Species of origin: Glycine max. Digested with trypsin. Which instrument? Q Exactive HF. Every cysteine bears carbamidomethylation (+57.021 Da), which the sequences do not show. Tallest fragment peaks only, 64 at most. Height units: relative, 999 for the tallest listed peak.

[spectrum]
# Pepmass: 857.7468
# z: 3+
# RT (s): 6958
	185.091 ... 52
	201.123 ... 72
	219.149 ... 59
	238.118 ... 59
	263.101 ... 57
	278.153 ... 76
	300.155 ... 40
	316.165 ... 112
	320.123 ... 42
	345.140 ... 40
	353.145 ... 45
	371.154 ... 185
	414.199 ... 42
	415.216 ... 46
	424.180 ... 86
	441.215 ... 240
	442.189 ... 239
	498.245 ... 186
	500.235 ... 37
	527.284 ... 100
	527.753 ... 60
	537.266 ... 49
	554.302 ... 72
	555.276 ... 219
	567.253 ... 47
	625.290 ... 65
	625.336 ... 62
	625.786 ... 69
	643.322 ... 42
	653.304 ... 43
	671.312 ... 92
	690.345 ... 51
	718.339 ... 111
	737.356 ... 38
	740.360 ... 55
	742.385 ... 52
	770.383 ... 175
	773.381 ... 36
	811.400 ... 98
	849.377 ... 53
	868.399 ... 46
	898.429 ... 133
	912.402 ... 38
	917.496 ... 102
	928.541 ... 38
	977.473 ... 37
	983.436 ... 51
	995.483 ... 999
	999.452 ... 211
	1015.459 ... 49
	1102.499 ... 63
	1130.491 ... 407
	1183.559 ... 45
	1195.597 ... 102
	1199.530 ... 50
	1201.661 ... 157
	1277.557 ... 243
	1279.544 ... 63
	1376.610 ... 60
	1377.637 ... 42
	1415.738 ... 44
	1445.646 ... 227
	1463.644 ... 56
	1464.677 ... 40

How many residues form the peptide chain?
24 amino acid residues.

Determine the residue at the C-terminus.
K = lysine.

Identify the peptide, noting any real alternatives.
* FDGITHVGGDMFVSIPSADAIYMK | 0.99

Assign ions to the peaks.
995.483,y(9)
1130.491,b(11)
1277.557,b(12)
441.215,y(3)
442.189,int. PSADA
1445.646,b(14)-H2O
555.276,int. PSADAI
999.452,b(10)
498.245,y(9)²⁺
371.154,int. PSAD
770.383,b(7)
898.429,y(8)
1195.597,y(11)
811.400,y(7)
671.312,b(6)
278.153,y(2)
554.302,y(4)
201.123,int. SI
1102.499,a(11)
625.336,y(5)
263.101,b(2)
1463.644,b(14)
740.360,y(6)
185.091,int. PS
742.385,a(7)
537.266,y(4)-NH3
653.304,b(6)-H2O
643.322,a(6)
320.123,b(3)
345.140,int. SADA
300.155,int. DAI
977.473,y(9)-H2O

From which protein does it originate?
Inositol methyltransferase (LOC100812768, G9I8U0), residues 247 to 270.